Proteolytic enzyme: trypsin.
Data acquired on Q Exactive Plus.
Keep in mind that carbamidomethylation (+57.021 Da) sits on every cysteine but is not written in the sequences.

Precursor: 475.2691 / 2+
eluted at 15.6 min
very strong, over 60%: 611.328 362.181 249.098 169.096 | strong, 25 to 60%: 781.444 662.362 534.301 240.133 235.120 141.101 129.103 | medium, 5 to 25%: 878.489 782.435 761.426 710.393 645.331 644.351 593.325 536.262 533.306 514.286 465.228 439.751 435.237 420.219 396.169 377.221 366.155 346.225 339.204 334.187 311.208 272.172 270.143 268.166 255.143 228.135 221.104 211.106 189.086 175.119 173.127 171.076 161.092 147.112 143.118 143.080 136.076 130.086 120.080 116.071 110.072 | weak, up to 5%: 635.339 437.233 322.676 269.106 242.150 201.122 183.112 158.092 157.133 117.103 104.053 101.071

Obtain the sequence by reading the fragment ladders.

The precursor ion (m/z 475.2691, charge 2+) has a neutral mass of 948.524 Da.

y ladder, starting at 19.018 for water plus a proton, read from the C-terminus:
y1 147.112: +128.094 = K
y3 377.221: +230.109 = maybe E + T, or M + V; order not shown
y4 514.286: +137.065 = H
y5 611.328: +97.042 = P
y6 710.393: +99.065 = V
y7 781.444: +71.051 = A
y8 878.489: +97.045 = P
Intact peptide (MH+) less the final y ion: 71.04 = A

b series, reading in from the N-terminus, initial value a proton (1.007):
b2 169.096: +168.089 = maybe A + P; order not shown
b3 240.133: +71.037 = A
b4 339.204: +99.071 = V

What the steps support is APAVPH<gap 230.109>K; they leave the rest open.

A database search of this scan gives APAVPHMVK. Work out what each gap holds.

- MV: calculated 230.109, observed 230.109
Whole peptide: calculated 948.522 Da, measured 948.524.

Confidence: 99%
Fragment annotation: 104.05: immonium M | 110.07: immonium H | 129.10: y1-H2O | 130.09: y1-NH3 | 141.10: a2 | 147.11: y1 | 169.10: b2 | 240.13: b3 | 268.17: internal-PAV | 311.21: a4 | 334.19: internal-VPH | 339.20: b4 | 377.22: y3 | 439.75: y8^2 | 465.23: internal-VPHM | 514.29: y4 | 611.33: y5 | 710.39: y6 | 781.44: y7 | 878.49: y8
Apparently also in the isolation window: STVQVYPR/2 at m/z 475.26, with 175.12: y1 | 189.09: b2 | 272.17: y2 | 435.24: y3 | 534.30: y4 | 662.36: y5 | 761.43: y6